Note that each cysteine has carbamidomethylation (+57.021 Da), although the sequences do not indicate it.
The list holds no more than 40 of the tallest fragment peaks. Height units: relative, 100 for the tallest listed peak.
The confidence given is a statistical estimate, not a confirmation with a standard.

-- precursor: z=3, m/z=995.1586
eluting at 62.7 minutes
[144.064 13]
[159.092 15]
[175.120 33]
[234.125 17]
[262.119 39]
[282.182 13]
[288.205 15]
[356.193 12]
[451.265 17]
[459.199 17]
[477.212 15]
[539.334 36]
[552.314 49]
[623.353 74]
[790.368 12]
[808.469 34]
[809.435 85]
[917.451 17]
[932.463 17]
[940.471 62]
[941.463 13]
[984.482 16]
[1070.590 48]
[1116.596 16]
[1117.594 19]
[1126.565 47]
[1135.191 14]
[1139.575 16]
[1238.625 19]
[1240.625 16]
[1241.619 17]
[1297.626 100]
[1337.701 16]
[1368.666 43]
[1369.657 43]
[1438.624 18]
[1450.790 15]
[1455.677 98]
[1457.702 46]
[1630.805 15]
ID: NFNTLEAAAGALQNLSAGNWMWATYIR, probability 0.99
Calculated monoisotopic mass: 2982.4447 Da; Error: +3.1 ppm; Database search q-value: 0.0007; Species: Homo sapiens; Observed mass: 2982.454 Da; Stretches of unproven order: N1-F2, N3-T4, L5-A7, G10-L15, G18-N19
Peak identities: y10 1297.626, y12 1455.677, y6 809.435, y5 623.353, y7 940.471, y4 552.314, y8 1126.565, y11 1368.666, b2 262.119, y1 175.120, a2 234.125, b4-H2O 459.199, b9 932.463, y3 451.265, b4 477.212, y2 288.205, imm. W 159.092, b7 790.368, LQN internal 356.193

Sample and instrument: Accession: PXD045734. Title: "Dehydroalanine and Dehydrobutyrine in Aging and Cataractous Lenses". Sample from Homo sapiens. Sample details: material: lens fiber cells; extract: urea-insoluble fraction; lens region: outer nucleus. The proteins had been digested by trypsin. Spectra were acquired by HCD fragmentation; the instrument was Q Exactive.